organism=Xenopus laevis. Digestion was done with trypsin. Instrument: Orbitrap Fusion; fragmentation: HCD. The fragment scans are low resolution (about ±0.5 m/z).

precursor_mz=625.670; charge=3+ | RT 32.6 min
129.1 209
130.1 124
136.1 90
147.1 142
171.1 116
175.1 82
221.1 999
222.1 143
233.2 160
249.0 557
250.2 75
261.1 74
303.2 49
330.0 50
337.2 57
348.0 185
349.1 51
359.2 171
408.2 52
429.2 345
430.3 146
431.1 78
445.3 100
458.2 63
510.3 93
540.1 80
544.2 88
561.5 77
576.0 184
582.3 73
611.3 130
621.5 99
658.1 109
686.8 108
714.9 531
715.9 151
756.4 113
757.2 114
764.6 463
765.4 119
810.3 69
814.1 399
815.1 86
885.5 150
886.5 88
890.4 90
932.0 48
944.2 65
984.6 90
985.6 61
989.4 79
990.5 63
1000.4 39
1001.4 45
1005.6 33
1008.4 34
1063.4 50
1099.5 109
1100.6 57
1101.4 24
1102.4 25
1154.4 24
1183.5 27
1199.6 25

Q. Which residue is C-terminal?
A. Lysine, i.e. K.

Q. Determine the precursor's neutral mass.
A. In daltons, 1873.988, from (m/z − 1.00728) × 3.

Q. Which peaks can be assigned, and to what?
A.
129.1: y_1-H2O+
147.1: y_1+
221.1: a_2+
249.0: b_2+
348.0: b_3+
429.2: y_4+
540.1: y_5-NH3+
658.1: y_6+ or y_12++
686.8: y_13++
714.9: y_14++
757.2: y_7+
764.6: y_15++
814.1: y_16++
885.5: y_8+
886.5: y_8+ M+1
984.6: y_9+
985.6: y_9+ M+1
1099.5: y_10+
1183.5: y_11-NH3+
1199.6: b_12-H2O+

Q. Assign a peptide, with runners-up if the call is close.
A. TFVVGGNTDVKVTQPGQK
Estimated confidence: high, 99%
Next best: n/a

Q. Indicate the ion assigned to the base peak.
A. Ion a_2+ is the peak at m/z 221.1: the first 2 residues (TF), charge 1+, minus CO.

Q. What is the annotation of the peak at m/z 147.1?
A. m/z 147.1, ion y_1+, the last residue (K), charge 1+.